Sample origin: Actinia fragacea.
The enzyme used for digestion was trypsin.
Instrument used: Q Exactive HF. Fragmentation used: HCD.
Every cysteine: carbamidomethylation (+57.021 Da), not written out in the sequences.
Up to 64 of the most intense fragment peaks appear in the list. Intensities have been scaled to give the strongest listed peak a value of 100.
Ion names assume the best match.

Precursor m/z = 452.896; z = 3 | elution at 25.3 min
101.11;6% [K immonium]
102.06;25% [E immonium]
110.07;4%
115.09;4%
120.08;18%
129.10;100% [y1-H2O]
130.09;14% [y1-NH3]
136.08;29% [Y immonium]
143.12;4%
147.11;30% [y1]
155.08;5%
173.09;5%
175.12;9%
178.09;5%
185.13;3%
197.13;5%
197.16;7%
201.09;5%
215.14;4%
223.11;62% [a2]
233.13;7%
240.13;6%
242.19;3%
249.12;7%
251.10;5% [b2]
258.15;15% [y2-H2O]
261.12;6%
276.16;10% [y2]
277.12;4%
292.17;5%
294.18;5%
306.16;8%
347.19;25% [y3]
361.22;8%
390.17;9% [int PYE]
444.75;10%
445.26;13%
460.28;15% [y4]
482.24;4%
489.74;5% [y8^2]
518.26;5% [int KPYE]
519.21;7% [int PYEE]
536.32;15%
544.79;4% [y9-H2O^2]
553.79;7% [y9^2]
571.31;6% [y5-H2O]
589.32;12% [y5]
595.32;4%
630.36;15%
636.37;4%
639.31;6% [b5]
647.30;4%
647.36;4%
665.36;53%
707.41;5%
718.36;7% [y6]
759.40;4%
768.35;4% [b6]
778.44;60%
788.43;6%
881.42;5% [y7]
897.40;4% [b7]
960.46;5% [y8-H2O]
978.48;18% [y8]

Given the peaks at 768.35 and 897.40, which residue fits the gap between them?
The observed gap, 129.05, agrees with the residue mass of glutamate (E), 129.04.

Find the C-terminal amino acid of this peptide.
Lysine [K].

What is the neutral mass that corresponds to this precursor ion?
That works out to 1355.666 Da: (m/z − 1.00728) × 3.

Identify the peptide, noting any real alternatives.
SYKPYEELAEK, 99%